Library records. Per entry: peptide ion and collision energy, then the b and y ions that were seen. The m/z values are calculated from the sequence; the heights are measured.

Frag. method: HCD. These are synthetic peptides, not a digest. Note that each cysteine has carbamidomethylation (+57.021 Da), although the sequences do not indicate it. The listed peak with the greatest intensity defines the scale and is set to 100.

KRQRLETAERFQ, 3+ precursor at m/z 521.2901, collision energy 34
147.08 87 y1
285.19 59 b4++
294.14 33 y2
341.73 13 b5++
376.19 7 y6++
406.25 100 b6++
450.25 25 y3
456.77 13 b7++
492.29 26 b8++
556.81 82 b9++
575.30 14 y9++
579.29 38 y4
634.86 5 b10++
639.33 75 y10++
650.33 52 y5
708.40 15 b11++
717.38 9 y11++
751.37 72 y6
880.42 18 y7
993.50 17 y8

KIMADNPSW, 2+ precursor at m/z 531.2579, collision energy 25
205.10 100 y1
242.19 5 b2
292.13 19 y2
337.17 4 b6++
373.23 11 b3
385.70 5 b7++
389.18 40 y3
429.21 8 b8++
444.26 6 b4
503.22 7 y4
559.29 13 b5
618.25 1 y5
673.33 63 b6
689.29 4 y6
770.39 6 b7
820.33 3 y7
857.42 79 b8

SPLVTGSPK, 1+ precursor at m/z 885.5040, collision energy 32
244.17 29 y2
298.18 27 b3
331.20 9 y3
388.22 37 y4
397.24 24 b4
489.27 56 y5
498.29 21 b5
555.31 20 b6
588.34 32 y6
642.35 100 b7
701.42 9 y7

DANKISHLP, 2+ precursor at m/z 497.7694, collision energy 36
116.07 100 y1
187.07 21 b2
229.15 23 y2
301.11 7 b3
366.21 2 y3
383.70 35 b7++
404.74 2 y7++
429.21 7 b4
440.24 5 b8++
453.25 4 y4
542.29 14 b5
566.33 3 y5
629.33 30 b6
694.42 5 y6
766.38 61 b7
879.47 9 b8

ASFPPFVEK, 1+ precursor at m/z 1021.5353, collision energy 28
147.11 1 y1
276.16 1 y2
306.14 2 b3
375.22 2 y3
403.20 3 b4
500.25 1 b5
522.29 1 y4
619.34 10 y5
647.32 6 b6
716.40 100 y6
746.39 14 b7
863.47 14 y7
875.43 6 b8
950.50 2 y8

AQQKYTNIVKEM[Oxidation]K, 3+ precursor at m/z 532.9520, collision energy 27
147.11 7 y1
200.10 66 b2
276.15 4 y4++
294.15 25 y2
325.68 13 y5++
328.16 9 b3
360.69 2 b6++
382.22 9 y6++
417.71 19 b7++
423.19 12 y3
439.24 7 y7++
456.26 3 b4
474.25 14 b8++
489.77 6 y8++
523.79 3 b9++
551.29 50 y4
571.30 27 y9++
619.32 5 b5
635.35 47 y10++
650.35 66 y5
652.35 30 b11++
699.38 100 y11++
720.37 7 b6
725.87 7 b12++
763.44 12 y6
834.41 43 b7
877.48 7 y7
947.49 14 b8
978.53 4 y8
1046.56 5 b9
1141.59 6 y9

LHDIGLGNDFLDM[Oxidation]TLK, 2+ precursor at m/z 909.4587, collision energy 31
147.11 8 y1
251.15 100 b2
260.20 7 y2
361.24 6 y3
366.18 97 b3
468.23 1 b9++
479.26 19 b4
508.28 21 y4
536.28 23 b5
541.77 1 b10++
623.31 9 y5
649.37 18 b6
655.82 1 b12++
706.39 4 b7
736.39 5 y6
852.92 14 y15++
883.46 9 y7
935.46 6 b9
998.49 4 y8
1082.53 5 b10
1112.53 4 y9
1169.55 19 y10
1195.61 3 b11
1282.63 7 y11
1310.64 4 b12
1339.66 23 y12
1452.74 10 y13
1558.72 1 b14
1567.77 18 y14

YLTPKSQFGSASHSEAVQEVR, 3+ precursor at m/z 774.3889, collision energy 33
175.12 27 y1
274.19 49 y2
277.15 90 b2
378.20 26 b3
403.23 9 y3
527.77 31 y9++
531.29 19 y4
571.28 13 y10++
590.80 5 b11++
606.80 5 y11++
630.36 19 y5
678.83 15 y13++
690.38 6 b6
701.39 28 y6
702.85 6 b13++
746.36 13 b14++
752.36 18 y14++
816.39 7 y15++
830.44 44 y7
859.91 56 y16++
917.47 100 y8
923.96 18 y17++
972.48 98 y18++
1023.01 21 y19++
1024.49 7 b19++
1054.53 28 y9
1141.56 17 y10
1212.60 11 y11
1267.63 5 b12
1299.63 7 y12
1356.65 15 y13
1503.72 9 y14

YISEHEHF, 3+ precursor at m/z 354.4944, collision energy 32
166.09 58 y1
285.13 34 y4++
303.15 100 y2
349.65 10 y5++
393.16 44 y6++
432.19 31 y3
569.25 28 y4
698.29 10 y5
785.32 52 y6